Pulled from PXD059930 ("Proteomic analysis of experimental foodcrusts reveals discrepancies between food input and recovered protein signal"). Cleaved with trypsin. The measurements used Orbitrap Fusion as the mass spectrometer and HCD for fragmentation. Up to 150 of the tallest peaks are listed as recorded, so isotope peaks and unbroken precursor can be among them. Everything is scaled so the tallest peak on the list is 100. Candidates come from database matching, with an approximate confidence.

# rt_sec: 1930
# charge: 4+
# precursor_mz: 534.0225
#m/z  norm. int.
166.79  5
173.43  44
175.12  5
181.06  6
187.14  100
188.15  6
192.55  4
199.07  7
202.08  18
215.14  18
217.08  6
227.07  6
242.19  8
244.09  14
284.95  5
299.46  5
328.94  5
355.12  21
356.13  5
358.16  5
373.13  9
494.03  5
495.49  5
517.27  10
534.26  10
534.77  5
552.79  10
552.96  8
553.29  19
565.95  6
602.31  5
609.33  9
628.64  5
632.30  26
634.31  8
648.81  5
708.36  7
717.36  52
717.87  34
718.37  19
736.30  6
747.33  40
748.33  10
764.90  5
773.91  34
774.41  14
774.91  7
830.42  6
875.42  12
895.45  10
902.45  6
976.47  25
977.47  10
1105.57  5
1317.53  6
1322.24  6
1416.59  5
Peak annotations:
  175.12 y1
  187.14 a2
  188.15 a2 isotope
  199.07 int(SE-H2O)
  215.14 b2
  217.08 int(SE)
  242.19 int(LK)
  244.09 int(DQ)
  355.12 int(EDQ-H2O)
  356.13 int(EDQ-H2O) isotope
  358.16 int(LED)
  373.13 int(EDQ)
  517.27 y4
  552.79 y9++
  609.33 y10++
  632.30 y5
  708.36 y12-H2O++
  717.36 y12++
  717.87 y12++ isotope
  718.37 y12++ 2nd isotope
  747.33 y6
  748.33 y6 isotope
  764.90 y13-H2O++
  773.91 y13++
  774.41 y13++ isotope
  774.91 y13++ 2nd isotope
  875.42 y7
  895.45 y15++
  976.47 y8
  977.47 y8 isotope
Assignment: TLEDQLSELKTKN[Deamidated]DENVR
Estimated confidence: 50%
Not ruled out: TLEDQLSEIKTKN[Deamidated]DENVR, probability 50%
Precursor neutral mass: 2132.061 Da